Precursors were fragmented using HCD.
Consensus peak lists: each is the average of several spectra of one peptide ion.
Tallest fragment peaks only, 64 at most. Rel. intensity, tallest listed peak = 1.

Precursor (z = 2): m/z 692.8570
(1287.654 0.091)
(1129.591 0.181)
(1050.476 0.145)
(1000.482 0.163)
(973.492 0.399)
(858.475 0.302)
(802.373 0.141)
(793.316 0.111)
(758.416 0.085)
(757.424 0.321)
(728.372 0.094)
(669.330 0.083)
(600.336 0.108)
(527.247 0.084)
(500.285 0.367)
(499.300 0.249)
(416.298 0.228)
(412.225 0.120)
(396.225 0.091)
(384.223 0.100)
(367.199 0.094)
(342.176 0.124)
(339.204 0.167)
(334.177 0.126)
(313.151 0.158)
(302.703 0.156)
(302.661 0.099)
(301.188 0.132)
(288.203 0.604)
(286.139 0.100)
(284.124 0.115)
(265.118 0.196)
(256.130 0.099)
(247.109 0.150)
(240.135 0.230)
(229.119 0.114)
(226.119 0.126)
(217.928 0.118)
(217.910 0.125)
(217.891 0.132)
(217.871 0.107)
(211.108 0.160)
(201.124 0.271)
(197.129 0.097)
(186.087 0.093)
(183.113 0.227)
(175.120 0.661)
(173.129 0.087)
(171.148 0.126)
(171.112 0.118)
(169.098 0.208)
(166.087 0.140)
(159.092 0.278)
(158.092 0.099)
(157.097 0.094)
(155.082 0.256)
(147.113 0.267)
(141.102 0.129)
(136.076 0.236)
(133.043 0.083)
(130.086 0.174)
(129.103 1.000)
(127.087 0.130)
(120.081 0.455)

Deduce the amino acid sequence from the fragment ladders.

Neutral mass 1383.699 Da (precursor m/z 692.8570, 2+).

Series: y; read from: C-terminus; start: water plus a proton (19.018):
y1 175.120: +156.102 = R
y3 416.298: +241.178 = a gap, perhaps K + L/I
y? 757.424: +341.126 = a gap, left open
y? 858.475: +101.051 = T
y? 973.492: +115.017 = D
y? 1129.591: +156.099 = a gap, perhaps R, or G + V
y? 1287.654: +158.063 = a gap, perhaps A + S, or G + T
What remains between the final y ion and the whole peptide (MH+)? 97.05 = P

b ladder from the N-terminus, baseline proton = 1.007:
b2 155.082: +154.075 = a gap, perhaps G + P
b3 256.130: +101.048 = T
b4 313.151: +57.021 = G
b5 412.225: +99.074 = V
b6 527.247: +115.022 = D

Given the precursor mass, the b ion at 155.082 and the y ion at 1287.654 break bonds that are 57.02 apart: G

These singly charged ions give only part of the sequence: PGTGVDT[341.126 Da][241.178 Da]R.

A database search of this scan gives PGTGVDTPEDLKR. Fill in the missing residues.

341.126: PED, 341.122 by calculation
241.178: LK, 241.179 by calculation
Its calculated mass is 1383.699 Da, and the precursor gives 1383.699.

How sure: confident, 99%
Peaks accounted for: 175.120 -> y_1; 416.298 -> y_3; 757.424 -> y_6; 858.475 -> y_7; 973.492 -> y_8; 1129.591 -> y_10; 1287.654 -> y_12; 155.082 -> b_2; 256.130 -> b_3; 313.151 -> b_4; 412.225 -> b_5; 527.247 -> b_6; 158.092 -> y_1-NH3; 127.087 -> a_2; 384.223 -> a_5; 758.416 -> y_6 isotope